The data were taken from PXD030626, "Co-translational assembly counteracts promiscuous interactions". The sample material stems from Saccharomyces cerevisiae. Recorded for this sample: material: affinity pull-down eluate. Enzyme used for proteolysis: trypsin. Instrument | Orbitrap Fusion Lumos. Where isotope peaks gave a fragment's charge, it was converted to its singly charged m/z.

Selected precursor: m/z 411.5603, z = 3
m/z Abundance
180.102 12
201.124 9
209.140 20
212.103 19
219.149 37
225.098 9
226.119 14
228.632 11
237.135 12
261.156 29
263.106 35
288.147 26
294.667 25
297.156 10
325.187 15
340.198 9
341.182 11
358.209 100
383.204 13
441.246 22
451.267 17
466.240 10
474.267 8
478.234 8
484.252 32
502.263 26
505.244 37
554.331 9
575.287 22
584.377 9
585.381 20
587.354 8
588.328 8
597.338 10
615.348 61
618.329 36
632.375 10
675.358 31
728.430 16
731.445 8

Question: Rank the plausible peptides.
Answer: KGQSTLLM(ox)PNK - confident, 99%

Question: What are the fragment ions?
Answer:
m/z 212.103: internal-PN
m/z 261.156: y2
m/z 297.156: b3-NH3
m/z 340.198: y3-H2O
m/z 341.182: y3-NH3
m/z 358.209: y3
m/z 383.204: b4-H2O
m/z 441.246: y4-CH4SO
m/z 474.267: a5
m/z 484.252: b5-H2O
m/z 502.263: b5
m/z 505.244: y4
m/z 554.331: y5-CH4SO
m/z 587.354: a6
m/z 597.338: b6-H2O
m/z 615.348: b6
m/z 618.329: y5
m/z 728.430: b7

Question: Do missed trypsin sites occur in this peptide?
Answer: Uncut after K1; total 1.

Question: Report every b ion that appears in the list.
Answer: b5, b6 and b7.